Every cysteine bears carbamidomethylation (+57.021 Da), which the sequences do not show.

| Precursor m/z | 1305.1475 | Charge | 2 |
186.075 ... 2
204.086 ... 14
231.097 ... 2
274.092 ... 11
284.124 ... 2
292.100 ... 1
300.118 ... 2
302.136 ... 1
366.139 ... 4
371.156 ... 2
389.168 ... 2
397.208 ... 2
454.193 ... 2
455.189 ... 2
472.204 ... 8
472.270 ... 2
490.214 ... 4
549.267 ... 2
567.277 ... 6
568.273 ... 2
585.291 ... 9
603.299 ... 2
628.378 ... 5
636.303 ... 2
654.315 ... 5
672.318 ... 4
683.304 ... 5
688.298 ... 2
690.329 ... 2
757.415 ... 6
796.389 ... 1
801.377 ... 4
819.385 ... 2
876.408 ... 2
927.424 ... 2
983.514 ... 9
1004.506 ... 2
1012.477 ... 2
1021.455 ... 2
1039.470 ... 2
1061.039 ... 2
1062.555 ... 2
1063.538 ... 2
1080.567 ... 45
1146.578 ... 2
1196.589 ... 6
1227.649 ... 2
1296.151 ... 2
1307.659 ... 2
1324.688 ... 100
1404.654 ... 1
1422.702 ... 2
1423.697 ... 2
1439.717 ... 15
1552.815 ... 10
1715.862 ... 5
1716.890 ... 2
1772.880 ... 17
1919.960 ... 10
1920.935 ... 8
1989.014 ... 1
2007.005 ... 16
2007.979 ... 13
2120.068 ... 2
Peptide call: STEATLSFGYLDPFPPEERPEVK
Confidence: high
Lower-ranked matches: none found
Mass error: +4.1 ppm
Intensity explained: 75%
Backbone bonds with an ion: 16 of 22
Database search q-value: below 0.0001
Protein match: Contactin-1 (Cntn1, P12960)
Location: 125-147
Species: Mus musculus
Neutral mass: 2608.280 Da
Order not fixed by the main ion series: S1-E3, P16-E17, P20-K23
Peaks accounted for: internal TE (231.097) | internal TEA-H2O (284.124) | b3-H2O (300.118) | internal TEA (302.136) | b4-H2O (371.156) | b4 (389.168) | internal SFGY (455.189) | b5-H2O (472.204) | y4 (472.270) | b5 (490.214) | internal PFPPE (568.273) | b6-H2O (585.291) | b6 (603.299) | y5 (628.378) | b7-H2O (672.318) | b7 (690.329) | y6 (757.415) | b8-H2O (819.385) | b9-H2O (876.408) | y8 (983.514) | b10-H2O (1039.470) | y9-H2O (1062.555) | y9-NH3 (1063.538) | y9 (1080.567) | y20²⁺ (1146.578) | y10 (1227.649) | parent-H2O²⁺ (1296.151) | y11-NH3 (1307.659) | y11 (1324.688) | y12-NH3 (1422.702) | y12-NH3 13C (1423.697) | y12 (1439.717) | y13 (1552.815) | y14 (1715.862) | y15 (1772.880) | y16 (1919.960) | y17 (2007.005) | y18 (2120.068)

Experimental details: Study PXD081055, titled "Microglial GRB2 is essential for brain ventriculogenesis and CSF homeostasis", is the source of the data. This one is from Mus musculus. Sample details: material: whole brain; genotype: microglia-specific Grb2 knockout (Cx3cr1-Cre Grb2 fl/fl); health: hydrocephalus. The digest was prepared with trypsin. The fragmentation method was HCD, and the measurements were made on Q Exactive Plus.